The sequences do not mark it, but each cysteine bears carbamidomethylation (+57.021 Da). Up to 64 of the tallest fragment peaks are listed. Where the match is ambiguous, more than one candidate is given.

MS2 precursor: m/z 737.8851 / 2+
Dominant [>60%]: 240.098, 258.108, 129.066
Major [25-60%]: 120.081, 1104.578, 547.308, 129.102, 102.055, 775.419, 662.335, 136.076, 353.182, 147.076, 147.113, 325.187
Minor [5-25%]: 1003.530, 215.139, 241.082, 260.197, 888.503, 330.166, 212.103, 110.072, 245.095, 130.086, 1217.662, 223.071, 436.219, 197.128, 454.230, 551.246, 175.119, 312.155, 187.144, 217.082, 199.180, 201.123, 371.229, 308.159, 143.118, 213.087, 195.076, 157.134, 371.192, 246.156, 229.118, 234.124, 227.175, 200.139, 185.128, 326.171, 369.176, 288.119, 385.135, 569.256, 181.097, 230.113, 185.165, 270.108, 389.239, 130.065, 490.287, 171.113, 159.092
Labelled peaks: 147.113 [y1 +K], 260.197 [y2 +L], 389.239 [y3 +E], 490.287 [y4 +T], 547.308 [y5 +G], 662.335 [y6 +D], 775.419 [y7 +L], 888.503 [y8 +L], 1003.530 [y9 +D], 1104.578 [y10 +T], 1217.662 [y11 +I], 258.108 [b2 +EQ], 371.192 [b3 +I], 129.102 [y1-H2O], 130.086 [y1-NH3], 371.229 [y3-H2O], 240.098 [b2-H2O], 241.082 [b2-NH3], 353.182 [b3-H2O], 454.230 [b4-H2O], 569.256 [b5-H2O], 102.055 [a1], 230.113 [a2], 187.144 [internal IT-CO], 197.128 [internal IT-H2O], 199.180 [internal LL-CO], 201.123 [internal DL-CO], 215.139 [internal IT], 217.082 [internal TD], 227.175 [internal LL], 229.118 [internal DL], 270.108 [internal GTE-H2O], 288.119 [internal GTE], 312.155 [internal ITD-H2O], 330.166 [internal ITD]
Interpretation: EQITDLLDGTELK
Est. probability: 99%
Calculated mass: 1473.7563 Da
Cleavages seen: 11 of 12
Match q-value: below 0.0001
From protein: Lipoprotein (VSAL_I1341, B6EKE2)
Residues: 48-60
Species: Aliivibrio salmonicida
Stretches of unproven order: E1-Q2

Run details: The sample was taken from Aliivibrio salmonicida LFI1238. Recorded for this sample: strain: LFI1238; medium: minimal medium with 1% beta-chitin as sole carbon source; time: mid-exponential phase. The proteins underwent trypsin digestion. The fragmentation method was HCD, and the measurements were made on Q Exactive.